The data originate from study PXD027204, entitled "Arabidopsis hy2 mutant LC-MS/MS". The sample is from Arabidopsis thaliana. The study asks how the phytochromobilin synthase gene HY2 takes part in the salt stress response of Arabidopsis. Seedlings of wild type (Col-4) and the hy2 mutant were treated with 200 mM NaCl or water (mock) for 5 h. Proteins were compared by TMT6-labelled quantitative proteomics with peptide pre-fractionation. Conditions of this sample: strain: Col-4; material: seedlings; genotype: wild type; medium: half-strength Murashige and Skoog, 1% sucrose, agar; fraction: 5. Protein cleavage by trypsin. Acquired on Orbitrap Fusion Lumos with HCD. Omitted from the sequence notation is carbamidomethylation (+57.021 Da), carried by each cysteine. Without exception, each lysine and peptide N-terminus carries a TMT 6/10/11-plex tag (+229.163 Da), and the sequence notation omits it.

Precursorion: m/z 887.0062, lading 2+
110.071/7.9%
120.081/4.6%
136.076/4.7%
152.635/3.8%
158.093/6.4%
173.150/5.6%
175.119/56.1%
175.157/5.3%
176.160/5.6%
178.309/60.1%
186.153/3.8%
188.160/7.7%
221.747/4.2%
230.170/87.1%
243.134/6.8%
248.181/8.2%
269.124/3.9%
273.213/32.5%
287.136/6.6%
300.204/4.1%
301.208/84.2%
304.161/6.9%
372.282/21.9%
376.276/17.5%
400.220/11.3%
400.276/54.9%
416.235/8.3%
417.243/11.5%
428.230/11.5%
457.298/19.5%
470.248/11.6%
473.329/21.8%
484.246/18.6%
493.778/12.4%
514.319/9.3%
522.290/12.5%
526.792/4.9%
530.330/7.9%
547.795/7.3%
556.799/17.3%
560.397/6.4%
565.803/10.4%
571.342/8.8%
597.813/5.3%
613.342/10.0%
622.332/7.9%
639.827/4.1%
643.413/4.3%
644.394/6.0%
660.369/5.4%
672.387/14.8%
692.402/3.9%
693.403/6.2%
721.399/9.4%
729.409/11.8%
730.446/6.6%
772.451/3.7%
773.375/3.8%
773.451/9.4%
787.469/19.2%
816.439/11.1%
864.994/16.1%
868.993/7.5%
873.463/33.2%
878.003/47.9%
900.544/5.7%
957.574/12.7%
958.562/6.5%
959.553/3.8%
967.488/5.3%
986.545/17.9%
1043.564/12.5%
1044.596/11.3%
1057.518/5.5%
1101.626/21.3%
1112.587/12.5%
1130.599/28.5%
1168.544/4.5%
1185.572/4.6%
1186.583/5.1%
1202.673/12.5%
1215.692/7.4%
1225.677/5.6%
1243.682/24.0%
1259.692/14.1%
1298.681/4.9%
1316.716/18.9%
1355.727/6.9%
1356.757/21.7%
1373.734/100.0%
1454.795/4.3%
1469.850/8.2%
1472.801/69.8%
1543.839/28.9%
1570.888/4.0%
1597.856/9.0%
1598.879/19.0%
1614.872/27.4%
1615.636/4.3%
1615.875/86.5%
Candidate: AVGGGTGSGLGSLLLER - 99%
PTMs: only the fixed ones; Bonds covered: 16 of 16; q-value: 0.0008; Measured neutral mass: 1771.998 Da; Specificity: one end was not made by the enzyme
Ions assigned: y1-NH3 (158.093), y1 (175.119), tag ion (230.170), internal LE (243.134), a1 (273.213), y2-NH3 (287.136), b1 (301.208), y2 (304.161), a2 (372.282), y3-NH3 (400.220), b2 (400.276), y3 (417.243), b3 (457.298), b4 (514.319), y4 (530.330), b5 (571.342), y5 (643.413), a6 (644.394), b6 (672.387), b7 (729.409), y6 (730.446), y7 (787.469), b8 (816.439), b9 (873.463), precursor-H2O^2 (878.003), y8 (900.544), y9 (957.574), b10 (986.545), b11 (1043.564), y10 (1044.596), y11 (1101.626), b12-H2O (1112.587), b12 (1130.599), y12 (1202.673), a13 (1215.692), b13-H2O (1225.677), b13 (1243.682), y13 (1259.692), y14 (1316.716), y15-H2O (1355.727), b14 (1356.757), y15 (1373.734), y16-H2O (1454.795), b15 (1469.850), y16 (1472.801), b16 (1598.879)